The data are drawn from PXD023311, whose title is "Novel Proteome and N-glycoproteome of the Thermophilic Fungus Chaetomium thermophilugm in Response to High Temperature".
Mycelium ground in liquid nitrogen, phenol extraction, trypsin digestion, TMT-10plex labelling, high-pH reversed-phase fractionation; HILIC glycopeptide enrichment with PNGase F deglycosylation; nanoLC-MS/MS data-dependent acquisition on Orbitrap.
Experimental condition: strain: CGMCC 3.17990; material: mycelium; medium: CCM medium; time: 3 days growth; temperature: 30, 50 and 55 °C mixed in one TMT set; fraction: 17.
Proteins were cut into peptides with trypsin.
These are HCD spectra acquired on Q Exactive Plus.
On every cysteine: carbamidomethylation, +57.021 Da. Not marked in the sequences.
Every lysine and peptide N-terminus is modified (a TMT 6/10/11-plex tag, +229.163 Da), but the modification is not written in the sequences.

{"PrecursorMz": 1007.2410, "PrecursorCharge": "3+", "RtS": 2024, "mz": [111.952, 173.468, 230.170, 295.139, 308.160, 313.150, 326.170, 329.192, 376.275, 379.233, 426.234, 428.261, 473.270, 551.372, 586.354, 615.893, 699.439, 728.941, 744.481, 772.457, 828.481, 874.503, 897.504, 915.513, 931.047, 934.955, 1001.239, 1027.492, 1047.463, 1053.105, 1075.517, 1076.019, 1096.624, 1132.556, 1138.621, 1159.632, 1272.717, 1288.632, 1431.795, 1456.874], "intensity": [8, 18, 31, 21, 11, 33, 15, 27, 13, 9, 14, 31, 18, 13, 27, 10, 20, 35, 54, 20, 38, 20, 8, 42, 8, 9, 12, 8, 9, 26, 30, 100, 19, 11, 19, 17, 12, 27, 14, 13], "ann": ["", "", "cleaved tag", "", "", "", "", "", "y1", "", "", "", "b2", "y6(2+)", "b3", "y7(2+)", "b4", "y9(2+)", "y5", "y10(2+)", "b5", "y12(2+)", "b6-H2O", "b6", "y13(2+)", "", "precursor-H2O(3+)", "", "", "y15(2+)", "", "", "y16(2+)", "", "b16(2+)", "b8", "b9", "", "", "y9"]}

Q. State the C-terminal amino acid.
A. K = lysine.

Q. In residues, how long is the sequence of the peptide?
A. Residue count: 21.

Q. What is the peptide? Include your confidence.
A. GWLLESPFIGFSPEEKPSALK 99%

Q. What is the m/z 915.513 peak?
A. For m/z 915.513, the assignment is b6: the first 6 residues (GWLLES), charge 1+.

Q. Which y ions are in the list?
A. y1, y5, y6, y7, y9, y10, y12, y13, y15 and y16.